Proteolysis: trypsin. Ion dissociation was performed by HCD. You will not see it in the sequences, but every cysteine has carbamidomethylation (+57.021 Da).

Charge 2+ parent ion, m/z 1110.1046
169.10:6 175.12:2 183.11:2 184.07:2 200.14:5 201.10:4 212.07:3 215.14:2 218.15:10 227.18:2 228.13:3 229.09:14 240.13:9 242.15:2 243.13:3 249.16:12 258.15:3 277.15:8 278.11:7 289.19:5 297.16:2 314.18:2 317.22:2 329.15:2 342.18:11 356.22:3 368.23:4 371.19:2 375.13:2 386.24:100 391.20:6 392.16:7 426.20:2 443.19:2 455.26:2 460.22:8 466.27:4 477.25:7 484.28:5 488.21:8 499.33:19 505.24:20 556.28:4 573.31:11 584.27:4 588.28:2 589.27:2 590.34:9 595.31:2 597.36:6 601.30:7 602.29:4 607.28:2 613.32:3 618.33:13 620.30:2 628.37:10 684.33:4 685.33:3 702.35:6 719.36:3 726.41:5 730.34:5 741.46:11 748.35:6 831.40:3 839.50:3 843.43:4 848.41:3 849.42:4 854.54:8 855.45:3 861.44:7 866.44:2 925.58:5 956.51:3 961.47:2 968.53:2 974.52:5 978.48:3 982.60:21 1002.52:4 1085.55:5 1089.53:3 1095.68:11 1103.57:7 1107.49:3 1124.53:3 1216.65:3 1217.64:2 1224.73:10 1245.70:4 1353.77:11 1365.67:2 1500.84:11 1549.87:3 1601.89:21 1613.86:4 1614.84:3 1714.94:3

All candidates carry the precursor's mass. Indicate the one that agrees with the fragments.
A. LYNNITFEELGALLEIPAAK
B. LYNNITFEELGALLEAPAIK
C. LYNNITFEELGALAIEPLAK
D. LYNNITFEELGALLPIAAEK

Pick A, LYNNITFEELGALLEIPAAK. The b and y ions that match come to 22 for A, 20 for B, 19 for C and 19 for D.

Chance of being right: 99%
Marked peaks:
y2: 218.15
y3: 289.19
y4: 386.24
y5: 499.33
y6: 628.37
y7: 741.46
y8: 854.54
y9: 925.58
y10: 982.60
y11: 1095.68
y12: 1224.73
y13: 1353.77
y14: 1500.84
y15: 1601.89
y16: 1714.94
b2: 277.15
b3: 391.20
b4: 505.24
b5: 618.33
b7: 866.44
b9: 1124.53
b12: 1365.67
y2-H2O: 200.14
y4-H2O: 368.23
b4-NH3: 488.21
b5-NH3: 601.30
b6-NH3: 702.35
b7-NH3: 849.42
b8-NH3: 978.48
b9-NH3: 1107.49
a2: 249.16
a4: 477.25
a5: 590.34
int PA: 169.10
int NN-CO: 201.10
int IT: 215.14
int LL: 227.18
int NI: 228.13
int NN: 229.09
int PAA: 240.13
int LGA: 242.15
int EL: 243.13
int YN: 278.11
int NNI: 342.18
int LLE: 356.22
int ELGA: 371.19
int YNN: 392.16